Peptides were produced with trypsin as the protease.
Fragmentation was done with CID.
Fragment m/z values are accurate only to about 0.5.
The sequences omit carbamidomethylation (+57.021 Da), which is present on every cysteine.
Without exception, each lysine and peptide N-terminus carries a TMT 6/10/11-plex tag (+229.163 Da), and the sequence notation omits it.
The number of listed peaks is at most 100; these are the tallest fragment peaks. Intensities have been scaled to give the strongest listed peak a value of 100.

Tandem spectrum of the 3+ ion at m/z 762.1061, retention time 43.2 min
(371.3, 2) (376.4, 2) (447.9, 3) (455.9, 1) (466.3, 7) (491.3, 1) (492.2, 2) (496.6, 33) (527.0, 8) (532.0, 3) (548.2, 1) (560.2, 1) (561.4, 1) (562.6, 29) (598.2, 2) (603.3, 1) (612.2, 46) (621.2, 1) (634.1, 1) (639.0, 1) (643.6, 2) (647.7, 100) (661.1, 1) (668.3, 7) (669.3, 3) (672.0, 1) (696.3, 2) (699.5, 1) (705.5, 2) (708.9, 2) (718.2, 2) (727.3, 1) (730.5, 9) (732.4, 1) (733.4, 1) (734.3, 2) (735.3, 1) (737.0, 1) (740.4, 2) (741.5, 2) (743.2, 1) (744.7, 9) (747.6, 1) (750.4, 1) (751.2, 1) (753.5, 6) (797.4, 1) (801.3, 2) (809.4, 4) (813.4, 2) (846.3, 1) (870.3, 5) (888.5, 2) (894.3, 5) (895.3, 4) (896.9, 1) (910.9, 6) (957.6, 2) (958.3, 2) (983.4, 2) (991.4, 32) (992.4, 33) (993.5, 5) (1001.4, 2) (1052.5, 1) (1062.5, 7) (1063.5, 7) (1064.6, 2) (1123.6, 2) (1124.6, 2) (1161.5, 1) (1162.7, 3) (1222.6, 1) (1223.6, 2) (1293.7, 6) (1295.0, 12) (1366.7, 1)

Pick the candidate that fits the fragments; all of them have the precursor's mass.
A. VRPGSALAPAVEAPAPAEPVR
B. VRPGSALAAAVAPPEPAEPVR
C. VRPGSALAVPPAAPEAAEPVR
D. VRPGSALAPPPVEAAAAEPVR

B fits best. The matched b and y ions number 10 for A, 26 for B, 10 for C and 9 for D.

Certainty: firm, 99%
Labelled peaks: 371.3 (y3), 668.3 (y6), 894.3 (y8), 991.4 (y9), 1062.5 (y10), 527.0 (b9++), 562.6 (b10++), 612.2 (b11++), 1293.7 (b12), 647.7 (b12++), 696.3 (b13++), 744.7 (b14++ or y15++), 669.3 (y6 isotope)